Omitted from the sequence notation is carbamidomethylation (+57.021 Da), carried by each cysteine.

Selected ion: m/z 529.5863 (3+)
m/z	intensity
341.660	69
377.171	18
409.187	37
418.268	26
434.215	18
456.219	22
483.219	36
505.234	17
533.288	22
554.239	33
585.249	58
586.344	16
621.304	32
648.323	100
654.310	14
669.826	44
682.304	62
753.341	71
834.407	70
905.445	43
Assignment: (pyro)-QHPHAQAWDDALSK (0.99)
Elemental formula: C70H99N21O22
Monoisotopic mass: 1585.7274 Da
Precursor error: +6.1 ppm
Bond coverage: 9 of 13
Observed mass: 1585.737 Da
Order not fixed by the main ion series: Q1-H2, A11-K14
Peaks accounted for: 418.268 -> y4; 533.288 -> y5; 648.323 -> y6; 834.407 -> y7; 905.445 -> y8; 621.304 -> y11++; 669.826 -> y12++; 483.219 -> b4; 554.239 -> b5; 682.304 -> b6; 341.660 -> b6++; 753.341 -> b7; 377.171 -> b7++; 585.249 -> b10++; 409.187 -> y7-NH3++; 654.310 -> a6; 434.215 -> internal-PHAQ

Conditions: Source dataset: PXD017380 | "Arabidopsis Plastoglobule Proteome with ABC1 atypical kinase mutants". Organism: Arabidopsis thaliana. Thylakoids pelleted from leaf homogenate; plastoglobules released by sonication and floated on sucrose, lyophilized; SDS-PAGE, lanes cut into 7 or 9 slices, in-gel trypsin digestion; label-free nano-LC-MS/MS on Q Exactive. Sample details: strain: Col-0; time: 2.5 weeks growth; medium: soil, 16 hour photoperiod. The protein sample was treated with trypsin for digestion. The mass spectrometer used for acquisition was Q Exactive.